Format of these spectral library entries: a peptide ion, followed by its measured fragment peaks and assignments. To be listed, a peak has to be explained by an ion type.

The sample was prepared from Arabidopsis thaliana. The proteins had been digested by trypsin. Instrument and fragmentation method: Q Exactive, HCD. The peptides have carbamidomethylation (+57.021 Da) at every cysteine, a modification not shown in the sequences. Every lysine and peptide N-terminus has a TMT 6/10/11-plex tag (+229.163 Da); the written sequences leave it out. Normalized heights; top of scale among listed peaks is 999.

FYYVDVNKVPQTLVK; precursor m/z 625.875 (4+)
120.081 (114) "Imm-F"
136.075 (174) "Imm-Y"
187.108 (51) "VD-CO internal"
198.123 (54) "PQ-CO internal"
215.102 (98) "VD internal"
226.118 (187) "PQ internal"
230.170 (591) "cleaved tag"
309.155 (143) "PQT-H2O internal"
327.166 (138) "PQT internal"
376.275 (637) "y1"
448.787 (49) "y6-H2O²⁺"
449.287 (58) "y6-NH3²⁺"
457.797 (89) "y6²⁺"
472.307 (299) "NK internal"
475.343 (769) "y2"
540.301 (342) "b2"
571.376 (198) "VNK internal"
588.427 (269) "y3"
675.366 (81) "a3"
685.959 (45) "y8²⁺"
689.474 (404) "y4"
703.365 (681) "b3"
735.413 (44) "b8-H2O²⁺"
742.981 (136) "y9²⁺"
744.418 (999) "b8²⁺"
793.952 (641) "b9²⁺"
800.514 (58) "y5-NH3"
802.431 (200) "b4"
850.029 (63) "y11²⁺"
896.579 (120) "y6-H2O"
914.587 (585) "y6"
917.459 (746) "b5"
948.024 (58) "b12-H2O²⁺"
948.525 (84) "b12-NH3²⁺"
1016.520 (50) "b6"
1130.568 (50) "b7"
Assignment confidence: very strong